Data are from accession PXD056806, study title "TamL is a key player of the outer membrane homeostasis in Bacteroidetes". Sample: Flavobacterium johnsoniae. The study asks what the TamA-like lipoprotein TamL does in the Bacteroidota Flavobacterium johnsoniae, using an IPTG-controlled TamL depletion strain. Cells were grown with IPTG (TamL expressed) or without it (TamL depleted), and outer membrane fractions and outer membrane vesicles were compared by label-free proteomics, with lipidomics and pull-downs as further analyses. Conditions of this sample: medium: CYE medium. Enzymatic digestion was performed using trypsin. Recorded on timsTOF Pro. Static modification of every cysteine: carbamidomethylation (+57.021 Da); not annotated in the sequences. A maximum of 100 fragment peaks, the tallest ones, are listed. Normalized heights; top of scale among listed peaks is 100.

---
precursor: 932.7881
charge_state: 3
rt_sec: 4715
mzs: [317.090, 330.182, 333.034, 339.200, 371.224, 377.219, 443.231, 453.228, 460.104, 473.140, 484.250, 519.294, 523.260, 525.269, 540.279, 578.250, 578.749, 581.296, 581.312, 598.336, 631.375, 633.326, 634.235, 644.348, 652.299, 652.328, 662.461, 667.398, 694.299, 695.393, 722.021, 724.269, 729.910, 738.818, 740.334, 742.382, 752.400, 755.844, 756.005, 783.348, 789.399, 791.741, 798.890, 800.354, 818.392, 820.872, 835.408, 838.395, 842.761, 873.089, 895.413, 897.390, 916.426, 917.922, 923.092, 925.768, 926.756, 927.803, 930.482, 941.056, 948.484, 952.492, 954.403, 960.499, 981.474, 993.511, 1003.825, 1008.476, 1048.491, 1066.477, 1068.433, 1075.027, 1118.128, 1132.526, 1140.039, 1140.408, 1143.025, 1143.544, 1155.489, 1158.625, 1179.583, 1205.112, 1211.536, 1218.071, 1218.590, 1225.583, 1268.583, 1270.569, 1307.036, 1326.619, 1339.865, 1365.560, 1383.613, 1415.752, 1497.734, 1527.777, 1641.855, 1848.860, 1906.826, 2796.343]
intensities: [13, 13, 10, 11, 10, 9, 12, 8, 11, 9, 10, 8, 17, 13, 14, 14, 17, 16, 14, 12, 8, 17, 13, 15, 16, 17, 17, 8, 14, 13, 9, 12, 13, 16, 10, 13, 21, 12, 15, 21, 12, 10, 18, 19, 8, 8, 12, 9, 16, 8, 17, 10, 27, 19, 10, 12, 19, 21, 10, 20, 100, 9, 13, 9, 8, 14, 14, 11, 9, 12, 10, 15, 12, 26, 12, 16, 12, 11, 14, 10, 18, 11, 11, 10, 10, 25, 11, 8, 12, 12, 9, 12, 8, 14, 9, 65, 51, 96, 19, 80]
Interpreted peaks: {"523.260": "y4", "652.299": "y5", "783.348": "y6", "897.390": "y7", "954.403": "y8", "1068.433": "y9", "1155.489": "y10", "578.250": "y10(2+)", "1268.583": "y11", "755.844": "y13(2+)", "1848.860": "y16", "981.474": "y17(2+)", "1140.039": "y20(2+)", "633.326": "b6", "835.408": "b8", "948.484": "b9", "1158.625": "b11", "1641.855": "b15", "1365.560": "y12-NH3", "916.426": "y16-NH3(2+)", "330.182": "b3-H2O", "930.482": "b9-H2O", "2796.343": "parent", "339.200": "internal PIQ", "484.250": "internal IQQN", "578.749": "y10(2+) iso1"}
Rank 1: FSIGIN(deam)AMLPIQQNLSNGNMEANYR (0.98)
Modifications: deamidation on N6
Mass error: +1.9 ppm
Explained intensity: 38%
Bonds covered: 14 of 24
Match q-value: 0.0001
From protein: Transporter (SAMN05444388_102590, A0A1M5JLB0)
Position in protein: 286-310
Order taken from the database: F1-I5, A7-M8, P10-I11, Q13-N14, A22-R25